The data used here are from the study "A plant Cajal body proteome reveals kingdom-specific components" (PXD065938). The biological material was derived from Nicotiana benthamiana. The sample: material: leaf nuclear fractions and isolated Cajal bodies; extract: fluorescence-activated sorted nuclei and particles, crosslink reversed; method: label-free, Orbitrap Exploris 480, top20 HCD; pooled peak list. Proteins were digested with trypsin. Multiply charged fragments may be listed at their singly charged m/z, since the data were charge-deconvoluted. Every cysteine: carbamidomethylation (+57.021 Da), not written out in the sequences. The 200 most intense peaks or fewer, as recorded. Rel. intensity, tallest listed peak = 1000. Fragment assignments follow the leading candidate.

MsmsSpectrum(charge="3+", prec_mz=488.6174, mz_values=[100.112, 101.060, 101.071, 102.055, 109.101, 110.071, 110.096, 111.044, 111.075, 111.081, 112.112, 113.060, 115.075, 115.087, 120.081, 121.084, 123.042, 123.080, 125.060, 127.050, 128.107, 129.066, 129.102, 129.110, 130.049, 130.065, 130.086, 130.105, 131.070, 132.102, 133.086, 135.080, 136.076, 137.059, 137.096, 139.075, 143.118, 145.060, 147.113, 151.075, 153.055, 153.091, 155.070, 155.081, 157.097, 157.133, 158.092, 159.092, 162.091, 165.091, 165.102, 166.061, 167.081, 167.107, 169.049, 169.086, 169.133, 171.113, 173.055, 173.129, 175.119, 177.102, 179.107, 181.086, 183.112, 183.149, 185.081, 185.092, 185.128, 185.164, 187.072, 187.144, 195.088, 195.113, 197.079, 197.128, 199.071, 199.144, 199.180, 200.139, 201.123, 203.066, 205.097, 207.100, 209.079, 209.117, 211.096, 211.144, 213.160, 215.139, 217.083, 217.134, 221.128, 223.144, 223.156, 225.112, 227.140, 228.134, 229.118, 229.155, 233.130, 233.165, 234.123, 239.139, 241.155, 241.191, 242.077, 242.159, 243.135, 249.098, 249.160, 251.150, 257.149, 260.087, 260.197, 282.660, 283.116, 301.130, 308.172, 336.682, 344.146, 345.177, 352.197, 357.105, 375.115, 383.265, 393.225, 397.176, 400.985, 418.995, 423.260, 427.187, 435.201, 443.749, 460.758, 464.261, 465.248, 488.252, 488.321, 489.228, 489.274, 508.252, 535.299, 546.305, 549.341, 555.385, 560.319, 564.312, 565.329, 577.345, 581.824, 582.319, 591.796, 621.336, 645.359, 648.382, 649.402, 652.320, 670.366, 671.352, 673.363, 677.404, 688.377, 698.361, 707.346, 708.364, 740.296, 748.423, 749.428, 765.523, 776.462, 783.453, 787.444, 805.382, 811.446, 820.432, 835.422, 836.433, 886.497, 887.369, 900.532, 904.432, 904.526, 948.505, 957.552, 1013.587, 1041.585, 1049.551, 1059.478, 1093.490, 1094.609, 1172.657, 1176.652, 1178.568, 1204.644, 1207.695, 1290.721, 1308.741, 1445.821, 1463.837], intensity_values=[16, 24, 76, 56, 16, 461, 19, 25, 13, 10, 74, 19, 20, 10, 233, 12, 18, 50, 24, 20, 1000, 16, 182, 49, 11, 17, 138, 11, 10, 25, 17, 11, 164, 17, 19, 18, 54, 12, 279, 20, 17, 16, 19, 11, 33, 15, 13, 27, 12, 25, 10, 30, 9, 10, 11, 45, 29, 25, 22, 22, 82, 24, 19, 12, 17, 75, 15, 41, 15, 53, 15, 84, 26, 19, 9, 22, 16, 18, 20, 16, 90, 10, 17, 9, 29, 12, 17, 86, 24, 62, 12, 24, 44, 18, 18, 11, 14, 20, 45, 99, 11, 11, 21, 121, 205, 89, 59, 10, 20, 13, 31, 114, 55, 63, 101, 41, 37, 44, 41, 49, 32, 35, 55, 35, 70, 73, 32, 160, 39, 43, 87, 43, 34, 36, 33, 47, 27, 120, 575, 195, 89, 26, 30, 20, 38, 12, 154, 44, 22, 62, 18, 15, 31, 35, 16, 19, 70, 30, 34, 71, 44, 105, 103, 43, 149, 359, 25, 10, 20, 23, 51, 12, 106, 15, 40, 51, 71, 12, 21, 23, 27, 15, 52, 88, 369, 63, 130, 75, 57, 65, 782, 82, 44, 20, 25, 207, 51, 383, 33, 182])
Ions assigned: 147.113 y1, 260.197 y2, 423.260 y3, 560.319 y4, 688.377 y5, 787.444 y6, 900.532 y7, 957.552 y8, 1094.609 y9, 1207.695 y10, 1308.741 y11, 257.149 b2, 564.312 b5, 282.660 b5^2, 677.404 b6, 776.462 b7, 904.526 b8, 1041.585 b9, 1204.644 b10, 129.102 y1-H2O, 130.086 y1-NH3, 671.352 y5-NH3, 1290.721 y11-H2O, 239.139 b2-H2O, 546.305 b5-H2O, 128.107 a1, 229.155 a2, 649.402 a6, 1013.587 a9, 1176.652 a10, 1463.837 precursor, 143.118 int GL-CO, 171.113 int GL, 185.164 int LV-CO, 187.144 int TL-CO, 195.088 int HG, 197.128 int TL-H2O, 200.139 int VQ-CO, 213.160 int LV, 215.139 int TL, 223.156 int LH-CO, 228.134 int VQ, 251.150 int LH, 301.130 int HY, 308.172 int LHG, 352.197 int TLH, 101.071 immonium Q, 110.071 immonium H, 136.076 immonium Y, 111.075 immonium H M+1, 129.110 a1 M+1
Top candidate: [Acetyl]-LTLHGLVQHYIK, good
Modifications: acetylation on the N-terminus
Elemental formula: C69H110N18O17
Monoisotopic mass: 1462.8296 Da
Share of listed intensity explained: 52%
Backbone bonds with an ion: 11 of 11
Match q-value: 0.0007
Residues the ladder does not order: none